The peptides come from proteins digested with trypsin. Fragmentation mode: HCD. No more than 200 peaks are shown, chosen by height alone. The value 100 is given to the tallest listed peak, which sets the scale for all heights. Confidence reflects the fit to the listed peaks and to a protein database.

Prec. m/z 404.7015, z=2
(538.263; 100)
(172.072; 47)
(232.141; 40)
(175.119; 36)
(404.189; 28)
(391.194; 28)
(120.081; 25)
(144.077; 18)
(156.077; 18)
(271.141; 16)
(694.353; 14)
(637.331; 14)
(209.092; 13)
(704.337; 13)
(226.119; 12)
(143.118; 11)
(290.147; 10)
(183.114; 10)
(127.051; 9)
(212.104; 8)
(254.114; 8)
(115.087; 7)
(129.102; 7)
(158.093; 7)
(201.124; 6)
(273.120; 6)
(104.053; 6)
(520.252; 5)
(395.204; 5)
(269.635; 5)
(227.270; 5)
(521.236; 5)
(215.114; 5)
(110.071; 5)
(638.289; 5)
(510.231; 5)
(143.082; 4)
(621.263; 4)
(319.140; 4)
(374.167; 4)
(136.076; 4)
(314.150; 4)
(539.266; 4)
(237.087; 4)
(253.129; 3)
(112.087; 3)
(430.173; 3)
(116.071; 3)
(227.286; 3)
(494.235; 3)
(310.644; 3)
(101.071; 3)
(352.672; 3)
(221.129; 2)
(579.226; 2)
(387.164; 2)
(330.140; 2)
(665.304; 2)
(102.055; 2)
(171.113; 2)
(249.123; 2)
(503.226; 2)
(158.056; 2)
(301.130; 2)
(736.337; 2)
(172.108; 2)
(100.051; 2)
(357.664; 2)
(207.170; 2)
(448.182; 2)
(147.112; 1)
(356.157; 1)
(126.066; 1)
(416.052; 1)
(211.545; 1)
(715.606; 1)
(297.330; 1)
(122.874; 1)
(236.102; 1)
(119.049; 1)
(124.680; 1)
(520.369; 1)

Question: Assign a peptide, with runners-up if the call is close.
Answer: NGVFTDR (confidence 99%)

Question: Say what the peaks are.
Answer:
ion	m/z
Imm-R-NH3	112.087
Imm-F	120.081
a2	144.077
y1-NH3	158.093
b2	172.072
y1	175.119
int FT-CO	221.129
int FT	249.123
b3-H2O	253.129
b3-NH3	254.114
y4++	269.635
b3	271.141
y2-NH3	273.120
y2	290.147
y3-NH3	374.167
y3	391.194
y4-H2O	520.252
y4-NH3	521.236
y4	538.263
y4 isotope	539.266
y5	637.331
y6	694.353

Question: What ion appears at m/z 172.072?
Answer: You are looking at b2 at m/z 172.072, which corresponds to the first 2 residues (NG), charge 1+.

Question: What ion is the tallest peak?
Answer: m/z 538.263 is labelled y4, which refers to the last 4 residues (FTDR), charge 1+.

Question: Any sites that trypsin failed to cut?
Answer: No, none.

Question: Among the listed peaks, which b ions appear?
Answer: b2 and b3.